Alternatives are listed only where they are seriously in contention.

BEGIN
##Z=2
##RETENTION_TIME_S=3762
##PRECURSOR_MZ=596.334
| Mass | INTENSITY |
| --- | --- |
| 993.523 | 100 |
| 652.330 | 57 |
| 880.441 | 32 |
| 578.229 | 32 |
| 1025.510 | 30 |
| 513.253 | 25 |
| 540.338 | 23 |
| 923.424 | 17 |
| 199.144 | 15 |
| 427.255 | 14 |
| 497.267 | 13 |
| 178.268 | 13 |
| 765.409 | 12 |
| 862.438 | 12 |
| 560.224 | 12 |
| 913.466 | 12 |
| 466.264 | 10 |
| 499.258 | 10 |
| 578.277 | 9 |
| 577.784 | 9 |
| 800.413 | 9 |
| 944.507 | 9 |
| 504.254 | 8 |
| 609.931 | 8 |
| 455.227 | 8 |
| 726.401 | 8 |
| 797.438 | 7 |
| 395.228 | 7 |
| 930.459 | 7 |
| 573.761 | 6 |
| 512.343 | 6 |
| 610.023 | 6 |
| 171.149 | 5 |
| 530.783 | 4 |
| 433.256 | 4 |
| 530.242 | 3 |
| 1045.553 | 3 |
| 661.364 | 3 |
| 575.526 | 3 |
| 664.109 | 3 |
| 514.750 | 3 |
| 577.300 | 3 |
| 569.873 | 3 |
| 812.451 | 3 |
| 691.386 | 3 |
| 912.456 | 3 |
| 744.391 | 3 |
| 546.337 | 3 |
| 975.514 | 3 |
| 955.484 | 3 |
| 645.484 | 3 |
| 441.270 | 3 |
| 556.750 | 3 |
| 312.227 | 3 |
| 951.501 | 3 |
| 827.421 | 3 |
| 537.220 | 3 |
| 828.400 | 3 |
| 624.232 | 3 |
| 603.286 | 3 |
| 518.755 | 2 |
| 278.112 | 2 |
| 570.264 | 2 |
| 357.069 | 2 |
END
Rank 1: VVIDLGEAFTK (prob. 0.99)
Theoretical neutral mass: 1190.6547 Da; Observed mass: 1190.653 Da; Stretches of unproven order: G6-E7
Peak annotations: {"a2": 171.149, "b2": 199.144, "b3": 312.227, "y3": 395.228, "b4": 427.255, "int. VIDL": 441.270, "y4": 466.264, "y9^2+": 497.267, "a5": 512.343, "b5": 540.338, "y5-H2O": 577.300, "y5-NH3": 578.277, "y6": 652.330, "b7": 726.401, "y7": 765.409, "b8": 797.438, "y8": 880.441, "b9": 944.507, "y9-H2O": 975.514, "y9": 993.523, "b10": 1045.553}
Probable second peptide in the scan: RYILDGSGYF (2+), giving b3 433.256, b4 546.337, b5 661.364, b8 862.438, b9 1025.510

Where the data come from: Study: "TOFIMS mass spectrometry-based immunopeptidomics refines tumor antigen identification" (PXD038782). Sample source (organism): Homo sapiens. Recorded for this sample: extract: HLA ligand immunoaffinity purification; method: Orbitrap Fusion Lumos DDA. The peptides under study were measured in the absence of a protease digestion step. The method of fragmentation was CID.